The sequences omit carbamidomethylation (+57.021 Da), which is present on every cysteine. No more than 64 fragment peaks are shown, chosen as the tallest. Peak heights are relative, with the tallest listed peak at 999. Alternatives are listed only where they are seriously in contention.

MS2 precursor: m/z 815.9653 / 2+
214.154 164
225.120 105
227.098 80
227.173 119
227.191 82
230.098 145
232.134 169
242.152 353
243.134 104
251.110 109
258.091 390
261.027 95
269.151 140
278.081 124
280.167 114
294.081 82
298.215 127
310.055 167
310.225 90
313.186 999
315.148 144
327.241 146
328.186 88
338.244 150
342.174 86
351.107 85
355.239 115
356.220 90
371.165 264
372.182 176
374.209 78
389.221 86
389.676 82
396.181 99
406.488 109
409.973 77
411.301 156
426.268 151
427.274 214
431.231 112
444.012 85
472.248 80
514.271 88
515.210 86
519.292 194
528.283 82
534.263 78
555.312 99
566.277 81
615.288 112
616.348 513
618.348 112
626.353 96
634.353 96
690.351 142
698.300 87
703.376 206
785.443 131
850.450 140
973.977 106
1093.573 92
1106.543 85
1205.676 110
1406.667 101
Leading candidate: AIQLLELFSPCLVK - fairly confident, 90%
Monoisotopic mass: 1629.9164 Da; Precursor error: -0.2 ppm; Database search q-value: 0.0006; Organism: Saccharomyces cerevisiae; Order taken from the database: A1-Q3, L5-L7, C11-K14
Ion assignments: 519.292 = y4, 616.348 = y5, 703.376 = y6, 850.450 = y7, 1205.676 = y10, 313.186 = b3, 426.268 = b4

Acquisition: Sample origin: Saccharomyces cerevisiae. Experimental condition: material: mitochondria. Proteolysis was carried out with trypsin. Instrument for these spectra: impact II. Where isotope peaks gave a fragment's charge, it was converted to its singly charged m/z.